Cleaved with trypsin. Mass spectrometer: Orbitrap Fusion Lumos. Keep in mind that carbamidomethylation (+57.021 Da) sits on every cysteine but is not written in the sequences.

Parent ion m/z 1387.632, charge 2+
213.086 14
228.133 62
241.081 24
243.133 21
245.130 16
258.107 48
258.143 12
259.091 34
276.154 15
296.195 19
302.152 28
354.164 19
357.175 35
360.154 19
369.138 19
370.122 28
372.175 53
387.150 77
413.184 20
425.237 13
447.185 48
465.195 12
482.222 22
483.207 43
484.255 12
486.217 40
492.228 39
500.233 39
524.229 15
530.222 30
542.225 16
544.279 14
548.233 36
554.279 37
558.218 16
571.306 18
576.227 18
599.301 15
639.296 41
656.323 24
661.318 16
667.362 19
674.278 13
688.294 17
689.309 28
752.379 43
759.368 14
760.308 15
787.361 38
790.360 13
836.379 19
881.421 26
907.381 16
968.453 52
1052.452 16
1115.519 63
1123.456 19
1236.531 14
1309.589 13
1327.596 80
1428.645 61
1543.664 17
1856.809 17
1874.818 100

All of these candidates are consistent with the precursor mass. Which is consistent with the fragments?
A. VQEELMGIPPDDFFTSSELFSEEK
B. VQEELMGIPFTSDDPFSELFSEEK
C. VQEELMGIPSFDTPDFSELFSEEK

The answer is C. For the b and y ions, the match counts are 12 for A, 14 for B and 16 for C.

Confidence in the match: 99%
Fragment matches: internal PD 213.086; b2 228.133; internal EE-H2O 241.081; internal EL 243.133; internal LM 245.130; internal QE 258.107; y2-H2O 258.143; internal EE 259.091; y2 276.154; internal LMG 302.152; internal EEL-H2O 354.164; b3 357.175; internal PDF 360.154; internal QEE-H2O 369.138; internal EEL 372.175; internal QEE 387.150; internal PSFD 447.185; b4 486.217; y4 492.228; internal QEEL 500.233; internal PSFDT 548.233; a5 571.306; internal PDFSE 576.227; b5 599.301; y5 639.296; internal PDFSEL 689.309; y6 752.379; a7 759.368; b7 787.361; y7 881.421; y8 968.453; y9 1115.519; y11-H2O 1309.589; y11 1327.596; y12 1428.645; y13 1543.664; y16-H2O 1856.809; y16 1874.818